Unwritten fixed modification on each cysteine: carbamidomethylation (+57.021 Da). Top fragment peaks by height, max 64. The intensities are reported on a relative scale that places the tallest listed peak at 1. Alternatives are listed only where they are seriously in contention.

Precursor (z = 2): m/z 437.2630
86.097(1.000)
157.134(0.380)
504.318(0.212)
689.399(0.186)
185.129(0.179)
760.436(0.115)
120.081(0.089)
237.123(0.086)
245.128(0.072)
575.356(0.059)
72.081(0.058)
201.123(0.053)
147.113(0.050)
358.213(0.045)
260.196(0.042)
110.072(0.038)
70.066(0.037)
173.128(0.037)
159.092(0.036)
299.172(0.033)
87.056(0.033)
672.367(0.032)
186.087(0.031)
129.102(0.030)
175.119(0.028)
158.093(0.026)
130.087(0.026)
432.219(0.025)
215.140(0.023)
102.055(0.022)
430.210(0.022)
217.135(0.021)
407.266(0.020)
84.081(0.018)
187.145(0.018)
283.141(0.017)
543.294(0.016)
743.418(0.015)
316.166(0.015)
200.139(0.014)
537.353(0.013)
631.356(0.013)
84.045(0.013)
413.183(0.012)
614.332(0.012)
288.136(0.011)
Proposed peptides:
1. LANAPFLK	0.50
2. LANAPFIK	0.50
The sequence fits with Ile and with Leu.
Marked peaks for the leading candidate: y(1) 147.113 | y(2) 260.196 | y(3) 407.266 | y(4) 504.318 | y(5) 575.356 | y(6) 689.399 | y(7) 760.436 | b(2) 185.129 | b(3) 299.172 | b(6) 614.332 | y(1)-H2O 129.102 | y(1)-NH3 130.087 | y(6)-NH3 672.367 | a(2) 157.134 | internal AN-CO 158.093 | internal AN 186.087 | internal PF-CO 217.135 | internal PF 245.128 | internal NAP 283.141 | internal APF 316.166 | internal PFL 358.213 | internal NAPF 430.210 | immonium P 70.066 | immonium K-NH3 84.081 | immonium L/I 86.097 | immonium N 87.056 | immonium F 120.081

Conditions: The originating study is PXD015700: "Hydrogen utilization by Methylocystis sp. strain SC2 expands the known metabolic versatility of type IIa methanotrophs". Organism of origin: Methylocystis hydrogenophila. Sample details: strain: SC2; material: cells. Protein digestion was performed with trypsin. Data were collected on Q Exactive.